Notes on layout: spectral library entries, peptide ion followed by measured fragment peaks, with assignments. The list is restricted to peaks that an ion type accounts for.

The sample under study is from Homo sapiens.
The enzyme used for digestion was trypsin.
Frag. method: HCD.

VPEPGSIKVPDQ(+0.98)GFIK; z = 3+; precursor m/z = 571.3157
102.055 46 Imm-E
120.081 263 Imm-F
129.102 518 y(1)-H2O
130.086 139 y(1)-NH3
147.113 194 y(1)
155.082 111 internal PG
169.133 195 a(2)
173.129 146 internal SI-CO
197.129 202 b(2)
199.108 433 internal PE-CO
201.124 59 internal SI
213.087 45 internal PD
227.103 482 internal PE
260.198 111 y(2)
326.172 94 b(3)
355.198 144 internal PGSI
403.209 327 y(7)++
462.927 122 y(13)+++
464.286 56 y(4)
483.293 158 internal PGSIK
546.217 62 internal PDQ(+0.98)GF
581.295 48 internal PEPGSI
582.359 164 internal PGSIKV
593.331 242 y(5)
659.302 45 internal PDQ(+0.98)GFI
680.357 53 b(7)
693.885 999 y(13)++
708.356 95 y(6)
749.400 130 y(14)-H2O++
758.407 42 y(14)++
805.409 962 y(7)
806.934 210 y(15)++
808.459 112 b(8)
904.477 243 y(8)
1032.572 122 y(9)
1386.762 48 y(13)
Probability correct: 99%